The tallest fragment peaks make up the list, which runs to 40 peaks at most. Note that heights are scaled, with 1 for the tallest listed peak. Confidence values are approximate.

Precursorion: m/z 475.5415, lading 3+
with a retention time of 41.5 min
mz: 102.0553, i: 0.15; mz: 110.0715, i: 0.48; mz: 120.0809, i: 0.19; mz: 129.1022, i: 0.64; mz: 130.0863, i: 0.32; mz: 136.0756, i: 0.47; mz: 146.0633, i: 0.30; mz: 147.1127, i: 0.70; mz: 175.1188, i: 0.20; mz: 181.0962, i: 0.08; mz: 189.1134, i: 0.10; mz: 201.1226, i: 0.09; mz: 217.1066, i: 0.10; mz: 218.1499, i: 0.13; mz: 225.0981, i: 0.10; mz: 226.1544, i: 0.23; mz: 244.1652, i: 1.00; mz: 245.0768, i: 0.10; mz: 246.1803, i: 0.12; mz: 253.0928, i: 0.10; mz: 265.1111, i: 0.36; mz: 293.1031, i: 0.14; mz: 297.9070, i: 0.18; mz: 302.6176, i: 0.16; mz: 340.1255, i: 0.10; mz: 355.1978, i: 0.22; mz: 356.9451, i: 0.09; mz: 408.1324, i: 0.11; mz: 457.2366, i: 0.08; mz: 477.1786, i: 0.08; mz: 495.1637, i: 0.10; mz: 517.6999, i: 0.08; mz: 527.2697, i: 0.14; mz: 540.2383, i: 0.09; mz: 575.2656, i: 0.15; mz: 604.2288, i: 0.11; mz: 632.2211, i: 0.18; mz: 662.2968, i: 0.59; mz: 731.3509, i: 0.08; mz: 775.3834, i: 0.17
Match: [Acetyl]-MHDSHLSSDEPK - low, 40%
Measured neutral mass: 1423.603 Da
Interpreted peaks:
mz: 102.0553, i: 0.15, assignment: imm. E; mz: 110.0715, i: 0.48, assignment: imm. H; mz: 120.0809, i: 0.19, assignment: none; mz: 129.1022, i: 0.64, assignment: y1-H2O; mz: 130.0863, i: 0.32, assignment: y1-NH3; mz: 136.0756, i: 0.47, assignment: none; mz: 146.0633, i: 0.30, assignment: a1; mz: 147.1127, i: 0.70, assignment: y1; mz: 175.1188, i: 0.20, assignment: none; mz: 181.0962, i: 0.08, assignment: none; mz: 189.1134, i: 0.10, assignment: none; mz: 201.1226, i: 0.09, assignment: int(LS); mz: 217.1066, i: 0.10, assignment: none; mz: 218.1499, i: 0.13, assignment: none; mz: 225.0981, i: 0.10, assignment: int(SH); mz: 226.1544, i: 0.23, assignment: y2-H2O; mz: 244.1652, i: 1.00, assignment: y2; mz: 245.0768, i: 0.10, assignment: int(DE); mz: 246.1803, i: 0.12, assignment: none; mz: 253.0928, i: 0.10, assignment: int(HD); mz: 265.1111, i: 0.36, assignment: none; mz: 293.1031, i: 0.14, assignment: b2-H2O; mz: 297.9070, i: 0.18, assignment: none; mz: 302.6176, i: 0.16, assignment: none; mz: 340.1255, i: 0.10, assignment: int(HDS); mz: 355.1978, i: 0.22, assignment: y3-H2O; mz: 356.9451, i: 0.09, assignment: none; mz: 408.1324, i: 0.11, assignment: b3-H2O; mz: 457.2366, i: 0.08, assignment: none; mz: 477.1786, i: 0.08, assignment: none; mz: 495.1637, i: 0.10, assignment: b4-H2O; mz: 517.6999, i: 0.08, assignment: b9-H2O^2+; mz: 527.2697, i: 0.14, assignment: none; mz: 540.2383, i: 0.09, assignment: none; mz: 575.2656, i: 0.15, assignment: y5; mz: 604.2288, i: 0.11, assignment: none; mz: 632.2211, i: 0.18, assignment: b5-H2O; mz: 662.2968, i: 0.59, assignment: y6; mz: 731.3509, i: 0.08, assignment: none; mz: 775.3834, i: 0.17, assignment: y7

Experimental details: Source species: Mus musculus. The sample: material: whole brain lysate immunoprecipitate; treatment: control IgG IP; extract: gel plug in-gel tryptic digest. Proteins were digested with trypsin. These spectra were measured on Q Exactive Plus.